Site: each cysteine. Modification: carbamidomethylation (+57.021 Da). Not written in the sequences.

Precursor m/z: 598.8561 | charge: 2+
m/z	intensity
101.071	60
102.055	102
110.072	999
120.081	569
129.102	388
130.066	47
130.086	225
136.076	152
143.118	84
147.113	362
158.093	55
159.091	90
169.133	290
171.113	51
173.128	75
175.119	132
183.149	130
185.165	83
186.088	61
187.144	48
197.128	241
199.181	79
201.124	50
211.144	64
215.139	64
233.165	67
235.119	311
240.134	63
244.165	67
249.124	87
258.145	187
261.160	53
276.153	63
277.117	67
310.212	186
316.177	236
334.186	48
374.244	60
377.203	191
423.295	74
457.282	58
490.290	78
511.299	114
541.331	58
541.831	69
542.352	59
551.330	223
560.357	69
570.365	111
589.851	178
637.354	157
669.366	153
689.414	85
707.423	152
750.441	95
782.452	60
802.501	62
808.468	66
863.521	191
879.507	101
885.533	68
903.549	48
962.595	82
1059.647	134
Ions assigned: imm. E at 102.06; imm. H at 110.07; imm. F at 120.08; y1-H2O at 129.10; y1-NH3 at 130.09; y1 at 147.11; internal PV-CO at 169.13; internal IT-CO at 187.14; internal PV at 197.13; internal IT at 215.14; internal IF-CO at 233.17; b2 at 235.12; y2-H2O at 258.15; internal IF at 261.16; y2 at 276.15; internal PVL at 310.21; b3-H2O at 316.18; b3 at 334.19; internal LIF at 374.24; y3 at 377.20; internal PVLI at 423.30; y4 at 490.29; b5-H2O at 542.35; b5 at 560.36; internal PVLIF at 570.37; precursor-H2O++ at 589.85; y5 at 637.35; b6-H2O at 689.41; b6 at 707.42; y6 at 750.44; b7-H2O at 802.50; y7 at 863.52; b8-H2O at 903.55; y8 at 962.60; y9 at 1059.65
Possible identities:
- HPVLIFITEK - 0.99
Mods: none
Intensity explained: 72%
Bonds covered: 9 of 9
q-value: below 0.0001
Protein: Nucleolar protein 11 (NOL11, Q9H8H0)
Residues: 164-173
Observed mass: 1195.698 Da
Order not fixed by the main ion series: none

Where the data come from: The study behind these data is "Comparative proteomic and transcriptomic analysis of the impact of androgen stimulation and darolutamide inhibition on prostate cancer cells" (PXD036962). Sample species: Homo sapiens. Conditions of this sample: strain: VCaP; material: prostate cancer cell line. The protease used was trypsin. How were the spectra acquired? On Q Exactive Plus, using HCD.